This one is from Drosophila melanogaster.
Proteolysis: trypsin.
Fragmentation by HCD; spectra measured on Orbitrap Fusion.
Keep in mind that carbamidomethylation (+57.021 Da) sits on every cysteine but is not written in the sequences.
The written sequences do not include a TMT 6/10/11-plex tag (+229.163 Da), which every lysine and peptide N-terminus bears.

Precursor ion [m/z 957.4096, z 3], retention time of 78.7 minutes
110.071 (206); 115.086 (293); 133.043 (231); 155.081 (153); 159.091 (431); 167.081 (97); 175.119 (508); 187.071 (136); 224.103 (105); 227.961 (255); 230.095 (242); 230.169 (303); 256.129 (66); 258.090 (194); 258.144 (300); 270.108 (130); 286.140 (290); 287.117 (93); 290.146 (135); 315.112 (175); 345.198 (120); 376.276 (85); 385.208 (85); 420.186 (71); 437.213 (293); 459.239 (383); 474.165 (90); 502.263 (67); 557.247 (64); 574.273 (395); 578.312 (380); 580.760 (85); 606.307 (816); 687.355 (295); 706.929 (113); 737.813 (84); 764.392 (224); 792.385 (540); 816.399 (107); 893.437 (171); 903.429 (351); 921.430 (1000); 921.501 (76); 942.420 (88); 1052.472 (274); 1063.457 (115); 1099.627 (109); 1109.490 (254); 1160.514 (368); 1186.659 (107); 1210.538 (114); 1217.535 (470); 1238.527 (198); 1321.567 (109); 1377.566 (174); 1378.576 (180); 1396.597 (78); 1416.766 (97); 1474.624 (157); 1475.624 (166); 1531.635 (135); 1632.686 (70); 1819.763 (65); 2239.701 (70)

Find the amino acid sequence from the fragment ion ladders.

Since the precursor at m/z 957.4096 has charge 3+, its neutral mass is 2869.207 Da.

y ions: C-terminus first, starting mass water plus a proton (19.018):
y1 175.119: +156.101 = R
y2 290.146: +115.027 = D
y3 437.213: +147.067 = F
y4 574.273: +137.060 = H
y5 687.355: +113.082 = L/I
y6 816.399: +129.044 = E
y7 903.429: +87.030 = S
y8 1063.457: +160.028 = C(+57.02)
y9 1160.514: +97.057 = P
y10 1217.535: +57.021 = G
y11 1377.566: +160.031 = C(+57.02)
y12 1474.624: +97.058 = P
y13 1531.635: +57.011 = G
y14 1632.686: +101.051 = T
Remainder from the last y ion to MH+: 1237.53 = an unread stretch

b-ion ladder, read starting at the N-terminus, from a single proton (1.007):
b1 345.198: +344.191 = D with the terminal +229.16
b2 459.239: +114.041 = N
b3 606.307: +147.068 = F
b4 792.385: +186.078 = W
b5 921.430: +129.045 = E
b6 1052.472: +131.042 = M
b7 1109.490: +57.018 = G
b8 1238.527: +129.037 = E
b10 1396.597: +158.070 = a gap (could be A + S, or G + T, in either order)

The peptide matched here is DNFWEMGETGPCGPCSELHFDR; its mass is calculated as 2869.210 Da. These steps cannot tell L from I.

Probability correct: 0.99
Fragment ions: 110.071 = imm(H) | 133.043 = imm(C(cam)) | 155.081 = int GP | 159.091 = imm(W) | 175.119 = y1 | 187.071 = int GE | 230.095 = int PC-CO | 230.169 = cleaved tag | 256.129 = int TGP | 258.090 = int PC | 290.146 = y2 | 315.112 = int GPC | 345.198 = b1 | 420.186 = y3-NH3 | 437.213 = y3 | 459.239 = b2 | 474.165 = int PCSE | 557.247 = y4-NH3 | 574.273 = y4 | 578.312 = a3 | 580.760 = y9++ | 606.307 = b3 | 687.355 = y5 | 737.813 = y12++ | 764.392 = a4 | 792.385 = b4 | 816.399 = y6 | 893.437 = a5 | 903.429 = y7 | 921.430 = b5 | 1052.472 = b6 | 1063.457 = y8 | 1109.490 = b7 | 1160.514 = y9 | 1210.538 = a8 | 1217.535 = y10 | 1238.527 = b8 | 1321.567 = b9-H2O | 1377.566 = y11 | 1378.576 = y11 iso1 | 1396.597 = b10 | 1474.624 = y12 | 1475.624 = y12 iso1 | 1531.635 = y13 | 1632.686 = y14